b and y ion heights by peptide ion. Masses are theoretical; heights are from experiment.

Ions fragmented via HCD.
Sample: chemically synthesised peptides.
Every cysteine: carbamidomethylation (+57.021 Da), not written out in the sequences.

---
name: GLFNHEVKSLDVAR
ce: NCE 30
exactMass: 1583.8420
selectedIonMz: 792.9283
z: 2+
mz: [171.113, 175.119, 246.156, 318.181, 345.224, 432.224, 460.251, 508.790, 569.283, 573.336, 577.320, 620.820, 634.341, 660.367, 698.326, 705.872, 707.875, 764.418, 788.462, 797.394, 887.531, 925.489, 1012.521, 1016.573, 1125.605, 1153.632, 1240.632, 1267.675, 1339.700, 1410.738, 1414.744]
intensity: [9, 34, 11, 11, 92, 6, 13, 2, 38, 13, 74, 2, 53, 68, 55, 2, 62, 11, 89, 38, 100, 9, 2, 89, 4, 38, 21, 19, 4, 8, 4]
ann: ["b2", "y1", "y2", "b3", "y3", "b4", "y4", "y9 2+", "b5", "y5", "y10 2+", "b11 2+", "y11 2+", "y6", "b6", "b13 2+", "y12 2+", "y13 2+", "y7", "b7", "y8", "b8", "b9", "y9", "b10", "y10", "b11", "y11", "b12", "b13", "y12"]

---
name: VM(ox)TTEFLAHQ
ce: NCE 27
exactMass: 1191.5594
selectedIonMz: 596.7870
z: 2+
mz: [147.076, 247.111, 284.135, 348.159, 355.172, 449.206, 468.257, 523.752, 547.253, 578.249, 615.325, 725.317, 744.367, 845.415, 909.439, 946.463, 1046.498, 1093.498]
intensity: [10, 81, 30, 18, 21, 4, 14, 7, 30, 3, 22, 1, 18, 28, 2, 100, 1, 6]
ann: ["y1", "b2", "y2", "b3", "y3", "b4", "y4", "b9 2+", "y9 2+", "b5", "y5", "b6", "y6", "y7", "b8", "y8", "b9", "y9"]

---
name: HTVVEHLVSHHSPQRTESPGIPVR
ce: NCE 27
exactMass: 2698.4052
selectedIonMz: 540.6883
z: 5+
mz: [175.119, 186.124, 239.114, 319.703, 352.180, 371.240, 408.722, 426.223, 437.251, 446.249, 455.234, 520.946, 556.315, 566.293, 570.301, 595.643, 628.666, 638.398, 638.831, 666.361, 668.870, 682.347, 688.012, 703.352, 712.386, 739.370, 777.065, 780.916, 788.084]
intensity: [7, 22, 7, 7, 26, 59, 11, 19, 4, 11, 44, 33, 11, 15, 11, 7, 30, 4, 7, 30, 100, 11, 4, 7, 44, 52, 11, 4, 4]
ann: ["y1", "y3 2+", "b2", "y6 2+", "b6 2+", "y3", "b7 2+", "b11 3+", "b4", "y12 3+", "b12 3+", "y14 3+", "y10 2+", "b5", "b10 2+", "y16 3+", "y17 3+", "y6", "b11 2+", "y18 3+", "y12 2+", "b12 2+", "b18 3+", "b6", "y13 2+", "b20 3+", "b21 3+", "y14 2+", "y21 3+"]

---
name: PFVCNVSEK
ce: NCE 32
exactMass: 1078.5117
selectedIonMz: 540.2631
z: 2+
mz: [147.113, 245.128, 276.155, 344.197, 363.187, 462.256, 491.737, 504.228, 576.299, 618.270, 717.339, 736.329, 835.398, 982.466]
intensity: [14, 59, 8, 11, 26, 8, 1, 3, 15, 6, 3, 66, 100, 71]
ann: ["y1", "b2", "y2", "b3", "y3", "y4", "y8 2+", "b4", "y5", "b5", "b6", "y6", "y7", "y8"]

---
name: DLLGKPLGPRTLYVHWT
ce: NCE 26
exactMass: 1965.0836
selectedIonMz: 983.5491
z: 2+
mz: [229.118, 306.145, 342.202, 399.224, 443.204, 527.319, 542.272, 712.917, 720.393, 737.456, 762.451, 784.441, 812.952, 830.980, 869.494, 924.020, 926.036, 1229.643, 1424.826, 1439.779, 1523.894]
intensity: [11, 4, 8, 5, 30, 5, 6, 2, 3, 2, 8, 4, 6, 100, 8, 88, 14, 3, 3, 19, 7]
ann: ["b2", "y2", "b3", "b4", "y3", "b5", "y4", "b13 2+", "y12 2+", "b7", "b14 2+", "y13 2+", "y14 2+", "b15 2+", "y15 2+", "b16 2+", "y16 2+", "y10", "b13", "y12", "b14"]

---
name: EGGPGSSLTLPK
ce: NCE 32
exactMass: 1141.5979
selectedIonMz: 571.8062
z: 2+
mz: [147.113, 187.071, 244.093, 244.166, 357.250, 450.263, 458.297, 478.774, 571.381, 658.413, 745.445, 802.467, 899.520, 956.541, 1013.563]
intensity: [9, 3, 3, 100, 13, 80, 10, 14, 8, 25, 19, 29, 10, 4, 2]
ann: ["y1", "b2", "b3", "y2", "y3", "y9 2+", "y4", "y10 2+", "y5", "y6", "y7", "y8", "y9", "y10", "y11"]

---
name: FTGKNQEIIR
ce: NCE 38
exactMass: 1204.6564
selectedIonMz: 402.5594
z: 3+
mz: [175.119, 249.123, 288.203, 401.287, 450.767, 479.277, 529.801, 530.330, 658.388, 772.431, 900.526, 957.548]
intensity: [95, 5, 46, 55, 7, 3, 2, 43, 47, 100, 4, 2]
ann: ["y1", "b2", "y2", "y3", "y7 2+", "y8 2+", "y9 2+", "y4", "y5", "y6", "y7", "y8"]

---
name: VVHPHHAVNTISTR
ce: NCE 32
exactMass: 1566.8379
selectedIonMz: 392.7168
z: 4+
mz: [175.119, 199.144, 276.167, 336.203, 354.190, 363.199, 389.709, 439.243, 476.283, 496.265, 546.789, 570.315, 707.374, 778.411, 877.479]
intensity: [19, 4, 5, 21, 12, 100, 20, 8, 5, 17, 2, 5, 4, 3, 1]
ann: ["y1", "b2", "y2", "b3", "b6 2+", "y3", "b7 2+", "b8 2+", "y4", "b9 2+", "b10 2+", "b5", "b6", "b7", "b8"]

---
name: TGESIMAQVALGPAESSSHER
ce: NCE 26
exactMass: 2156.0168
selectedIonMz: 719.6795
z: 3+
mz: [159.076, 175.119, 288.119, 375.151, 488.235, 500.228, 528.739, 585.281, 619.276, 620.799, 670.334, 702.317, 734.363, 769.882, 818.371, 831.359, 835.402, 891.944, 902.396, 917.440, 935.460, 988.477, 999.449, 999.981, 1028.492, 1056.470, 1169.555, 1240.592, 1339.660, 1455.715]
intensity: [28, 6, 34, 21, 12, 46, 54, 23, 8, 38, 25, 23, 29, 56, 13, 15, 100, 31, 7, 9, 43, 11, 60, 12, 5, 98, 30, 37, 9, 5]
ann: ["b2", "y1", "b3", "b4", "b5", "y9 2+", "y10 2+", "y11 2+", "b6", "y12 2+", "y13 2+", "y6", "y14 2+", "y15 2+", "b8", "y7", "y16 2+", "y17 2+", "y8", "b9", "y18 2+", "b10", "y9", "y19 2+", "y20 2+", "y10", "y11", "y12", "y13", "b15"]

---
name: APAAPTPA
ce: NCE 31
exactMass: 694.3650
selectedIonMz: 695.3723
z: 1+
mz: [169.097, 187.108, 240.134, 311.171, 385.208, 509.272]
intensity: [21, 100, 37, 44, 39, 28]
ann: ["b2", "y2", "b3", "b4", "y4", "b6"]

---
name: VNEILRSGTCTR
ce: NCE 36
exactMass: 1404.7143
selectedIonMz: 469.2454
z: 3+
mz: [175.119, 214.119, 276.167, 343.161, 419.203, 436.197, 475.745, 532.287, 537.245, 565.785, 594.266, 596.809, 653.830, 681.298]
intensity: [15, 11, 3, 2, 7, 6, 41, 35, 2, 1, 8, 51, 100, 28]
ann: ["y1", "b2", "y2", "b3", "y7 2+", "y3", "y8 2+", "y9 2+", "y4", "b10 2+", "y5", "y10 2+", "y11 2+", "y6"]

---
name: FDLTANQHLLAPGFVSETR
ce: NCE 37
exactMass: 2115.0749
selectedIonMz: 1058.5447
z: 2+
mz: [175.119, 263.103, 276.167, 376.187, 492.241, 591.310, 790.373, 795.400, 892.452, 927.432, 963.489, 1040.516, 1076.573, 1189.658, 1326.716, 1568.818]
intensity: [23, 19, 39, 9, 8, 9, 7, 10, 100, 12, 66, 7, 77, 45, 23, 8]
ann: ["y1", "b2", "y2", "b3", "y4", "y5", "b7", "y7", "y8", "b8", "y9", "b9", "y10", "y11", "y12", "y14"]

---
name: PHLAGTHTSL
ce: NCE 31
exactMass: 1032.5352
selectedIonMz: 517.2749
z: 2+
mz: [110.071, 132.102, 219.134, 235.119, 320.182, 348.203, 357.688, 408.212, 451.728, 457.241, 468.749, 577.309, 615.310, 686.347, 799.431, 936.490]
intensity: [21, 7, 11, 100, 4, 9, 15, 11, 10, 14, 29, 6, 5, 25, 40, 5]
ann: ["immonium H", "y1", "y2", "b2", "y3", "b3", "b7 2+", "b8 2+", "b9 2+", "y4", "y9 2+", "b6", "y6", "y7", "y8", "y9"]

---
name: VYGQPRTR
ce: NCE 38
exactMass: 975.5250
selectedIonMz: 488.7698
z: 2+
mz: [175.119, 263.139, 320.160, 357.704, 439.236, 529.320, 714.401, 877.464]
intensity: [100, 26, 9, 12, 51, 14, 21, 16]
ann: ["y1", "b2", "b3", "y6 2+", "y7 2+", "y4", "y6", "y7"]